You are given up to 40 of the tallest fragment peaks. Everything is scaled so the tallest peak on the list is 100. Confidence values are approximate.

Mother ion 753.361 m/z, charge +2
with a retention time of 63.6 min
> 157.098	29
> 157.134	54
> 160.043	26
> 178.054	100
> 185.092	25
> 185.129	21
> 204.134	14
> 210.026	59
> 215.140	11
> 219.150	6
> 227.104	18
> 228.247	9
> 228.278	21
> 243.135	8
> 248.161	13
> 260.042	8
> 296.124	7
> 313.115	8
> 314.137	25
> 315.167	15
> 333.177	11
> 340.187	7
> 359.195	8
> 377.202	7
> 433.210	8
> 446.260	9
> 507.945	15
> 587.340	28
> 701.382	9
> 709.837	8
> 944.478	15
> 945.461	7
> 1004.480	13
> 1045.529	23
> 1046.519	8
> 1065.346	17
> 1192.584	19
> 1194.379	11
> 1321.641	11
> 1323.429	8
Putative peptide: SPEFTNENPLETK
ID confidence: 99%
Modifications: none
Formula: C65H100N16O25
Theoretical neutral mass: 1504.7046 Da
Matched intensity: 32%
Neutral mass: 1504.707 Da
Order taken from the database: N6-E7, P9-L10, T12-K13
Ion assignments: 157.098: a2, 185.092: b2, 248.161: y2, 296.124: b3-H2O, 314.137: b3, 340.187: internal PLE, 359.195: y3-H2O, 377.202: y3, 587.340: y5, 701.382: y6, 709.837: y12(2+), 944.478: y8, 1045.529: y9, 1192.584: y10, 1321.641: y11

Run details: organism=Temnothorax nylanderi. The proteins had been digested by trypsin. Mass spectrometer: Q Exactive HF. Fragmentation method: HCD.